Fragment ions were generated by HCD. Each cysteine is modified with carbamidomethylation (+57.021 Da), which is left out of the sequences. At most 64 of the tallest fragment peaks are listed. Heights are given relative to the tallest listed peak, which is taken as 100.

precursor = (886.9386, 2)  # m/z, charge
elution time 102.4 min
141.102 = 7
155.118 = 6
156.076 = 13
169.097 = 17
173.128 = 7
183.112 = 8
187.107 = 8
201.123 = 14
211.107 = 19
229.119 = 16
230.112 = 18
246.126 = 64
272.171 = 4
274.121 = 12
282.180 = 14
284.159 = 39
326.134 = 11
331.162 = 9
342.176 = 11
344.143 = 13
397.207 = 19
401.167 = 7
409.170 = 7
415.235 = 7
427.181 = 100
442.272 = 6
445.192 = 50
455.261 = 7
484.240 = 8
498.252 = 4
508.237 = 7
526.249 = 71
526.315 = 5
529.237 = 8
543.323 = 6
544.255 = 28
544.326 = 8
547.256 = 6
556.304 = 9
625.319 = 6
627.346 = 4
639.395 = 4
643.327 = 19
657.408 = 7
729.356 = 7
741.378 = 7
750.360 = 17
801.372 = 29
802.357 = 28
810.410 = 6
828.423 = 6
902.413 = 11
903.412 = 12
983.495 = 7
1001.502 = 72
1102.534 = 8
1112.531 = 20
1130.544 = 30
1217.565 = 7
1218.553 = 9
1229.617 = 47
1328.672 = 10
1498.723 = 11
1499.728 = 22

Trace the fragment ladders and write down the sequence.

Precursor (2+) at m/z 886.9386: neutral mass 1771.863 Da.

y-ion ladder, read starting at the C-terminus, from H2O plus a proton (19.018):
y1 156.076: +137.058 = H
y3 342.176: +186.100 = tentatively S + V, order unknown
y4 455.261: +113.085 = L/I
y5 556.304: +101.043 = T
y6 627.346: +71.042 = A
y7 741.378: +114.032 = N
y9 1001.502: +260.124 = tentatively L/I + M(+15.99), or P + Y, order unknown
y10 1130.544: +129.042 = E
y11 1229.617: +99.073 = V
y12 1328.672: +99.055 = V
MH+ exceeds the last y ion by 444.20, corresponding to a gap of unknown composition

From the N-terminus, the b series, with one proton (1.007) as its origin:
b2 229.119: +228.112 = tentatively D + L/I, or E + V, or M + P, order unknown
b3 344.143: +115.024 = D
b4 445.192: +101.049 = T
b5 544.255: +99.063 = V
b6 643.327: +99.072 = V
b? 1217.565: +574.238 = a gap of unknown composition

Partial sequence: [gap 228.112]DTVVE[gap 260.124]NATL[gap 186.100]H. I and L are not distinguished.

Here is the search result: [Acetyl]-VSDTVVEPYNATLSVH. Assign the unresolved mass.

The gap of 228.112 is [Acetyl]-VS, calculated 228.111.
The gap of 260.124 is PY, calculated 260.116.
The gap of 186.100 is SV, calculated 186.100.
The whole peptide comes to 1771.863 Da, against 1771.863 measured.

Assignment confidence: 0.99
Labelled peaks: {"y1 +H": 156.076, "y3 +SV": 342.176, "y4 +L": 455.261, "y5 +T": 556.304, "y6 +A": 627.346, "y7 +N": 741.378, "y9 +PY": 1001.502, "y10 +E": 1130.544, "y11 +V": 1229.617, "y12 +V": 1328.672, "b2 +[Acetyl]-VS": 229.119, "b3 +D": 344.143, "b4 +T": 445.192, "b5 +V": 544.255, "b6 +V": 643.327, "b11": 1217.565, "y9-H2O": 983.495, "y10-H2O": 1112.531, "b2-H2O": 211.107, "b3-H2O": 326.134, "b4-H2O": 427.181, "b5-H2O": 526.249, "b6-H2O": 625.319, "a2": 201.123, "int SV-H2O": 169.097, "int SV": 187.107}